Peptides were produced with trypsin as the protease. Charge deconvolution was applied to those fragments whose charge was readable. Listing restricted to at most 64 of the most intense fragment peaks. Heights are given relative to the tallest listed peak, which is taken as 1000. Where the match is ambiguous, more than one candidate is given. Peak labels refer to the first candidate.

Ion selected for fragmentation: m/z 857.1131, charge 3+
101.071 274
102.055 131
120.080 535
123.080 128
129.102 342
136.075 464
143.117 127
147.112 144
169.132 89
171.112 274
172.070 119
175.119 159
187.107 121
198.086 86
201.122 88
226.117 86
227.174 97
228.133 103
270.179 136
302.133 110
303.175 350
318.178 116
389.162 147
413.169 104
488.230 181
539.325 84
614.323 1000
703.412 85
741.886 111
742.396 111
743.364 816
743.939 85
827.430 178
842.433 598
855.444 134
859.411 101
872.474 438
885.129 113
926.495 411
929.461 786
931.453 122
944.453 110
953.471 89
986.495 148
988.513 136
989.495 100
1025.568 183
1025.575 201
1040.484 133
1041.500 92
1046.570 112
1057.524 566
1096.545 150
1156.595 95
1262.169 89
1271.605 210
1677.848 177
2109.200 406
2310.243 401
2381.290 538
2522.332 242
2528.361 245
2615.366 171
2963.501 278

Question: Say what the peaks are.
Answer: 175.119 y1 | 303.175 y2 | 614.323 y5 | 743.364 y6 | 842.433 y7 | 929.461 y8 | 1057.524 y9 | 1156.595 y10 | 1271.605 y11 | 171.112 b2 | 318.178 b3 | 827.430 b8 | 926.495 b9 | 1025.575 b10 | 1040.484 y9-NH3 | 143.117 a2 | 172.070 int. NG | 187.107 int. VS | 226.117 int. PQ | 228.133 int. VQ | 270.179 int. GLV | 302.133 int. SVD | 389.162 int. SSVD | 101.071 immonium Q | 102.055 immonium E | 120.080 immonium F

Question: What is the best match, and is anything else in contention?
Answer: AVFPQNGLVVSSVDVQSVEPVDQR (confidence 0.99)

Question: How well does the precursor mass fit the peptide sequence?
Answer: From the calculated m/z, 857.1134, an error of -0.4 ppm follows.

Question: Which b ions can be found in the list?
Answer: b2, b3, b8, b9 and b10.

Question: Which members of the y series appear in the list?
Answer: y1, y2, y5, y6, y7, y8, y9, y10 and y11.